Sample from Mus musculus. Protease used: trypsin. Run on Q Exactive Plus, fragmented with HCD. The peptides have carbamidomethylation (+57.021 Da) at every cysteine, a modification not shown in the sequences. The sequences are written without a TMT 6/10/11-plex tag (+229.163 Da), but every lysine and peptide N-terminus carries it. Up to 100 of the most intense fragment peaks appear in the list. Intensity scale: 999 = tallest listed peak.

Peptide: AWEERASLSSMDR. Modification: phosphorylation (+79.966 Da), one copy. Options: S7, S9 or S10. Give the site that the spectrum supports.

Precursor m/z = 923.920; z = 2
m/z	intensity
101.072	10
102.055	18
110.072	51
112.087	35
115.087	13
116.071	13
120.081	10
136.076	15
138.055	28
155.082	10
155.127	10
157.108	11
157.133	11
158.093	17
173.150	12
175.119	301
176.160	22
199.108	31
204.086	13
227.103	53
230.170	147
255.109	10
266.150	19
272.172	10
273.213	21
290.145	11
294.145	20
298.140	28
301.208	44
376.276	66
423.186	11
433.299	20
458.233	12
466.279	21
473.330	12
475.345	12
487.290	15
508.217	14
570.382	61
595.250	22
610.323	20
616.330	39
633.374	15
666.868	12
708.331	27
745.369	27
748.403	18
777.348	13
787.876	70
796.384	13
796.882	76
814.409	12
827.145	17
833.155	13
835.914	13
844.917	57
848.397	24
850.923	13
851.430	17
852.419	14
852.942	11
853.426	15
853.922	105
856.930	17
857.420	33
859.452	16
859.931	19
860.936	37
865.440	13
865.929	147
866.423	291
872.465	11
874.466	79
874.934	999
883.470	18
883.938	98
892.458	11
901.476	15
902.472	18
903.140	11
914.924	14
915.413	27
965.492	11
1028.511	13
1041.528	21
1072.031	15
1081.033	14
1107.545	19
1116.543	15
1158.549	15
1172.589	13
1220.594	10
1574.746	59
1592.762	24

AWEERAS(+79.97)LSSMDR, with S7 as the site. A modification at S7 accounts for y5 at 595.250 and y6 at 708.331, whereas one at S9 does not. The evidence from y4 at 508.217, y5 at 595.250 and y6 at 708.331 fits S7 and not S10.

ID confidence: 99%
Labelled peaks: [(102.06, "E immonium"), (112.09, "R-NH3 immonium"), (157.11, "y1-H2O"), (158.09, "y1-NH3"), (175.12, "y1"), (230.17, "whole tag"), (273.21, "a1"), (290.15, "y2"), (301.21, "b1"), (487.29, "b2"), (508.22, "y4"), (595.25, "y5"), (616.33, "b3"), (708.33, "y6"), (745.37, "b4"), (777.35, "y7-H3PO4"), (787.88, "b12-H3PO4²⁺"), (848.40, "y8-H3PO4"), (874.93, "p-H3PO4²⁺"), (883.47, "b5-H2O"), (901.48, "b5"), (914.92, "p-H2O²⁺"), (915.41, "p-NH3²⁺"), (1041.53, "b7-H3PO4"), (1574.75, "b12-H3PO4")]